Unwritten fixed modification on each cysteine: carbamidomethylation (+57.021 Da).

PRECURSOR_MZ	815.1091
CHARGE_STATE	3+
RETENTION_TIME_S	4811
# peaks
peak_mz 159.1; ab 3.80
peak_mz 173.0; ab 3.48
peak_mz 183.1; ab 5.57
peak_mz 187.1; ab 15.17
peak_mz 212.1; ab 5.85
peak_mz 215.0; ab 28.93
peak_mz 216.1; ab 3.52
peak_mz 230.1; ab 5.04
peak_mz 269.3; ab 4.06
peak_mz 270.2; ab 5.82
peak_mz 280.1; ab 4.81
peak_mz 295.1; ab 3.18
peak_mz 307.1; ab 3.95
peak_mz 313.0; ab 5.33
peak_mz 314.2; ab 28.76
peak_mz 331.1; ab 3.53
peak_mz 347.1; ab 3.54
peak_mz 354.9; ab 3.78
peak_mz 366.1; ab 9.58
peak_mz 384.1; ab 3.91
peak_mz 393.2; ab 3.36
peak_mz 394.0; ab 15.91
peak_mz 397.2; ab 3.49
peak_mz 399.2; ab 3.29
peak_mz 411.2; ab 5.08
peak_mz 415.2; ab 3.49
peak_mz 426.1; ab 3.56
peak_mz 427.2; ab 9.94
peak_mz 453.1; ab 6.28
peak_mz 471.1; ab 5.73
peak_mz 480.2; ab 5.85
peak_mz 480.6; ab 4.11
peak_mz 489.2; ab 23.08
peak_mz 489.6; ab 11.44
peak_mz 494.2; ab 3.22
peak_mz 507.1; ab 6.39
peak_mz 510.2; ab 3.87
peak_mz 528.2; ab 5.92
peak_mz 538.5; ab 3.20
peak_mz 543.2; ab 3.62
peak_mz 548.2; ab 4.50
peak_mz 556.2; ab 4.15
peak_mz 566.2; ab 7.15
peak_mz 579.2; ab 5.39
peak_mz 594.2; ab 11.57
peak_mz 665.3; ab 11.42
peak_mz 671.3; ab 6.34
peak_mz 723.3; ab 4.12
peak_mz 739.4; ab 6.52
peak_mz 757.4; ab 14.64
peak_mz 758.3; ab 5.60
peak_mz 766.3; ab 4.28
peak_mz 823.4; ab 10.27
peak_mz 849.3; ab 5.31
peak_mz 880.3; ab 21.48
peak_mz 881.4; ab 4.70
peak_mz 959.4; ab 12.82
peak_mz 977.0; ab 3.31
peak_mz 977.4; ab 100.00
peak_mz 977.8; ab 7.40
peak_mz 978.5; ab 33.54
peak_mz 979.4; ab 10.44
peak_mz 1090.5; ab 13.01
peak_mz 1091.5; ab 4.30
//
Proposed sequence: DVVLTQTPLSLSVIPGGTASISCK (prob. 99%)
PTMs: only the fixed ones | Mass error: +0.6 ppm | Matched intensity: 58% | Cleavages seen: 15 of 23 | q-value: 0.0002 | Neutral mass: 2442.305 Da
Peak labels:
mz,ion
187.1,a2
215.0,b2
307.1,y2
314.2,b3
394.0,y3
399.2,a4
427.2,b4
489.6,y10^2+
507.1,y4
510.2,b5-18
528.2,b5
594.2,y5
665.3,y6
757.4,b7
758.3,b7 isotope
766.3,y7
823.4,y8
880.3,y9
881.4,y9 isotope
959.4,y10-18
977.4,y10
1090.5,y11
1091.5,y11 isotope

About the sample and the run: Proteins were subjected to digestion with trypsin. Method used for fragmentation: HCD. Low-resolution MS/MS; allow 0.5 m/z on fragment masses.